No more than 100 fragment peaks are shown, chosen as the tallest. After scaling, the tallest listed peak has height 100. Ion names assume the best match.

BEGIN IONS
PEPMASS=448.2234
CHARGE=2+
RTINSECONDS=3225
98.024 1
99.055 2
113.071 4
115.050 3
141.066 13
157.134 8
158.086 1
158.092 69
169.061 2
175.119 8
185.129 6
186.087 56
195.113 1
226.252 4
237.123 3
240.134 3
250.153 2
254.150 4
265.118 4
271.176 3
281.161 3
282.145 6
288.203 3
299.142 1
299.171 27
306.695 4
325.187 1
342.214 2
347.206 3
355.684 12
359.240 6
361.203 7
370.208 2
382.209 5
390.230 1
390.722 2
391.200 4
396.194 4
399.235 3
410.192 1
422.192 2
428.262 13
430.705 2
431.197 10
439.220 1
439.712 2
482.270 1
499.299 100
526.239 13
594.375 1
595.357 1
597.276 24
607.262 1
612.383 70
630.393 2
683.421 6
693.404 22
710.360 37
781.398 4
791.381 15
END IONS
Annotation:
  157.134 internal-AL-CO
  158.092 a2
  169.061 b2-NH3
  175.119 y1
  185.129 internal-AL
  186.087 b2
  250.153 y5-H3PO4(2+)
  271.176 a3
  281.161 b3-H2O
  282.145 b3-NH3
  288.203 y2
  299.142 y5(2+)
  299.171 b3
  306.695 y6-H3PO4(2+)
  342.214 y3-NH3
  355.684 y6(2+)
  359.240 y3
  370.208 b4
  391.200 y7(2+)
  399.235 parent-H3PO4(2+)
  428.262 y4-H3PO4
  439.220 parent-H2O(2+)
  439.712 parent-NH3(2+)
  499.299 y5-H3PO4
  526.239 y4
  597.276 y5
  612.383 y6-H3PO4
  683.421 y7-H3PO4
  710.360 y6
  781.398 y7
Sequences that fit:
* NALAS[+79.9663]ALR (high)
Modifications: phosphorylation on S5
Formula: C34H63N12O14P
Monoisotopic mass: 894.4324 Da
Precursor error: -0.2 ppm

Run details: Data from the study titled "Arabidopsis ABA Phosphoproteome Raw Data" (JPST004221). Species sampled: Arabidopsis thaliana. Recorded for this sample: strain: Col-0; genotype: wild type; material: shoot; treatment: abscisic acid (ABA); dose: 50 µM; time: 90 min; extract: phosphopeptide enrichment (HAMMOC). Digest: trypsin. Instrument = Q Exactive; fragmentation = HCD.